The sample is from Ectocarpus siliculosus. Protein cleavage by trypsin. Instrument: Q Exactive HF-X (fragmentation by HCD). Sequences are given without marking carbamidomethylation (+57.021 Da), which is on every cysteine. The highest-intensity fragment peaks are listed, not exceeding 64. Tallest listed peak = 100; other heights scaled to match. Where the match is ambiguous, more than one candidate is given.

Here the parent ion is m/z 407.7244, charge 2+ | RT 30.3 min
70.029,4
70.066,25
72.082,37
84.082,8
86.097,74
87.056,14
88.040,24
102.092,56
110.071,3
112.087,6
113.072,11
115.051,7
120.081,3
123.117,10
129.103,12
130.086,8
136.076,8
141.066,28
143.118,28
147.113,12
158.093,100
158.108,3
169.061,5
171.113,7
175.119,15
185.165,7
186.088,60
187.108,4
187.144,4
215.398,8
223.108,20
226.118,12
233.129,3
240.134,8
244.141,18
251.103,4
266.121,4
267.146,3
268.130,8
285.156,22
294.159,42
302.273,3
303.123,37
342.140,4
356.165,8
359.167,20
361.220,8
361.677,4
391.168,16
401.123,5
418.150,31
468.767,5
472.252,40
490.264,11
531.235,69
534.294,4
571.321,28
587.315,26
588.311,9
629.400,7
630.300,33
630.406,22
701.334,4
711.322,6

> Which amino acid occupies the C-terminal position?
R, that is, arginine.

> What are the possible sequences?
GGLPESVR
Match probability: 98%

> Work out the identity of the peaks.
70.066: imm(P); 72.082: imm(V); 86.097: imm(L/I); 87.056: a2; 112.087: imm(R-NH3); 115.051: b2; 158.093: y1-NH3; 175.119: y1; 285.156: y5-H2O++; 294.159: y5++; 361.220: y3; 472.252: y4-H2O; 490.264: y4; 587.315: y5